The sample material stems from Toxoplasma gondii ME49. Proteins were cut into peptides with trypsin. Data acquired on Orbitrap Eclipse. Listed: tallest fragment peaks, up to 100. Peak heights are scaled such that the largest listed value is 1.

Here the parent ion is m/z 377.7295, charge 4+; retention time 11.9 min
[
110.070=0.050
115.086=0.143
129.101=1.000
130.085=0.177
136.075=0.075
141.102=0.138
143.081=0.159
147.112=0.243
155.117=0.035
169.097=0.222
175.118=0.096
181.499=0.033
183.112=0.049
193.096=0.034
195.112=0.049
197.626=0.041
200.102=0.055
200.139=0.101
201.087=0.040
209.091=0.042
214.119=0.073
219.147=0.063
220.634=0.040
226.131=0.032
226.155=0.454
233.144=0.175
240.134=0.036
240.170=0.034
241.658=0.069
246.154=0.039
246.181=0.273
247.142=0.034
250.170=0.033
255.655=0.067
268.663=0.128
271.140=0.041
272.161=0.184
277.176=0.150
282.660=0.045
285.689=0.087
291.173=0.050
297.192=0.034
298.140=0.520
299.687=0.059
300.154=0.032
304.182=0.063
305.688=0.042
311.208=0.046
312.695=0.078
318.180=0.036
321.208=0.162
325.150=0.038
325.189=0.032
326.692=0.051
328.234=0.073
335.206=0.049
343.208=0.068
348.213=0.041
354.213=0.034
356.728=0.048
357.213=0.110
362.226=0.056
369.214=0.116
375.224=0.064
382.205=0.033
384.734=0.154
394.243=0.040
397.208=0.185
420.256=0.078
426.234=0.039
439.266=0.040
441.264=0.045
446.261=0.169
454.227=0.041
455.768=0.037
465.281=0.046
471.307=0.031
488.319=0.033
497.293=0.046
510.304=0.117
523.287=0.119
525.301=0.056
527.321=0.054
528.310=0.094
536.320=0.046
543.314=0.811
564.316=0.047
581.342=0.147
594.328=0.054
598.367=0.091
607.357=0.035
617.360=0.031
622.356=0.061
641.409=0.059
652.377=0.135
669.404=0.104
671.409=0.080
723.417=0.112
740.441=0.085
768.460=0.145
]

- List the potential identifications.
  * KKAQAAAAPKPAEVK	near certain

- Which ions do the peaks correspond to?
  115.086 → internal AA-CO
129.101 → b2++
130.085 → y1-NH3
141.102 → internal AP-CO
143.081 → internal AA
147.112 → y1
169.097 → internal AP
200.102 → internal AQ
200.139 → internal KA
201.087 → internal AE
214.119 → internal AAA
226.155 → internal PK
240.134 → internal AAP
240.170 → b2-NH3
246.181 → y2
255.655 → b5-NH3++
271.140 → internal AQA
272.161 → y5++
291.173 → b6-NH3++
297.192 → internal APK
298.140 → internal PAE
299.687 → b6++
300.154 → internal AEV
304.182 → y9+++
311.208 → b3-NH3
326.692 → b7-NH3++
328.234 → b3
335.206 → b7++
357.213 → y3-H2O
375.224 → y3
384.734 → y7++
394.243 → internal APKP
397.208 → internal PAEV
420.256 → y8++
426.234 → internal KPAE
439.266 → b4-NH3
446.261 → y4
455.768 → y9++
510.304 → b5-NH3
523.287 → internal PKPAE
525.301 → y5-H2O
543.314 → y5
581.342 → b6-NH3
598.367 → b6
622.356 → internal PKPAEV
641.409 → a7
652.377 → b7-NH3
669.404 → b7
671.409 → y6
723.417 → b8-NH3
740.441 → b8
768.460 → y7

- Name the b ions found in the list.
  b2, b3, b6, b7 and b8.

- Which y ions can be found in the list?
  y1, y2, y3, y4, y5, y6, y7, y8 and y9.